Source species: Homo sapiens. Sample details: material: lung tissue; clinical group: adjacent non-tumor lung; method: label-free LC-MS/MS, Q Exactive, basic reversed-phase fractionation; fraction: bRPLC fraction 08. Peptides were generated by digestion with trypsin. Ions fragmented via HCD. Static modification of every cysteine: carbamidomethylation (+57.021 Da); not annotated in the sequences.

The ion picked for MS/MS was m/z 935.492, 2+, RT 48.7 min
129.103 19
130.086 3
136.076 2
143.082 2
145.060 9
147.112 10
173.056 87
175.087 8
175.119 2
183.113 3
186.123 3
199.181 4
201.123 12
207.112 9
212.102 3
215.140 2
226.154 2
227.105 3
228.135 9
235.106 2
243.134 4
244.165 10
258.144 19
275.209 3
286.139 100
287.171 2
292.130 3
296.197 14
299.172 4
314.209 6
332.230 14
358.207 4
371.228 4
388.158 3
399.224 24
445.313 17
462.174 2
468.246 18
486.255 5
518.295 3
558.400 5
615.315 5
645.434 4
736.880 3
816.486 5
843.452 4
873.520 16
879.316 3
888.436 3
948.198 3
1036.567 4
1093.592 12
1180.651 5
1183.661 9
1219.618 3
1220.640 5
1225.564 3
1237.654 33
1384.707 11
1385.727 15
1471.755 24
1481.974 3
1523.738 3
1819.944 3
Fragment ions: 147.112: y1 +K, 275.209: y2 +K, 332.230: y3 +G, 445.313: y4 +L, 558.400: y5 +L, 645.434: y6 +S, 816.486: y8 +GN, 873.520: y9 +G, 1036.567: y10 +Y, 1093.592: y11 +G, 1180.651: y12 +S, 1237.654: y13 +G, 1384.707: y14 +F, 1471.755: y15 +S, 173.056: b1 +(+43.01)-E, 286.139: b2 +I, 399.224: b3 +I, 486.255: b4 +S, 1225.564: b12, 129.103: y1-H2O, 130.086: y1-NH3, 1220.640: y13-NH3, 468.246: b4-H2O, 615.315: b5-H2O, 145.060: a1, 258.144: a2, 371.228: a3, 183.113: int IS-H2O, 186.123: int GK, 201.123: int IS, 207.112: int SF-CO, 235.106: int SF, 292.130: int SFG, 296.197: int IIS-H2O, 314.209: int IIS, 136.076: imm. Y
Putative peptide: (+43.01)-EIISFGSGYGGNSLLGKK (99%)
Formula: C83H132N22O27
Intensity explained: 81%
Bond coverage: 16 of 17